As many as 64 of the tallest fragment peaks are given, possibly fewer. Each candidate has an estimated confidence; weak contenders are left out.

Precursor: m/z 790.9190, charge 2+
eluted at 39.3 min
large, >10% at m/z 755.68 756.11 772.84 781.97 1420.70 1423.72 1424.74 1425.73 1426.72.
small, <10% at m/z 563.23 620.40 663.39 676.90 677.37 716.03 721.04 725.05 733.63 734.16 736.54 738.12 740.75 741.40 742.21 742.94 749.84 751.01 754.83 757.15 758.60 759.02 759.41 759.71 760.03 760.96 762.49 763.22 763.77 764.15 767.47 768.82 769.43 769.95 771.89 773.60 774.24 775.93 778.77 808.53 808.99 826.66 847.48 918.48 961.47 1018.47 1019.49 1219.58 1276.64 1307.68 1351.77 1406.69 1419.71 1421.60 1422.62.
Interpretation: [+304.2071]-GGGSGGIGATSSNVR [very high, 99%]
Mods: a TMTpro tag on the N-terminus
Share of listed intensity explained: 10%
Bond coverage: 8 of 14
From protein: Cys-tRNA(Pro) deacylase YbaK (KY5_6389, A0A291QIQ3)
Position in protein: 27-41
Taxon: Streptomyces formicae
Observed mass: 1579.823 Da
Order taken from the database: G2-S4, I7-G8, T10-N13
Explained peaks: 781.97 precursor-18^2+ | 1406.69 b14 | 677.37 b6 | 1018.47 y11 | 918.48 b9 | 1219.58 y14 | 663.39 y6 | 847.48 b8 | 961.47 y10 | 563.23 b4 | 1307.68 b13 | 620.40 b5

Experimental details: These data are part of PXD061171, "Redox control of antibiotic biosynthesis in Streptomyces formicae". Taxonomy: Streptomyces formicae. Conditions of this sample: material: whole-cell biomass; medium: SFM agar; time: 5 days growth. The proteins underwent trypsin digestion. Instrument: Orbitrap Eclipse (fragmentation by CID). Fragment tolerance: 0.5 m/z.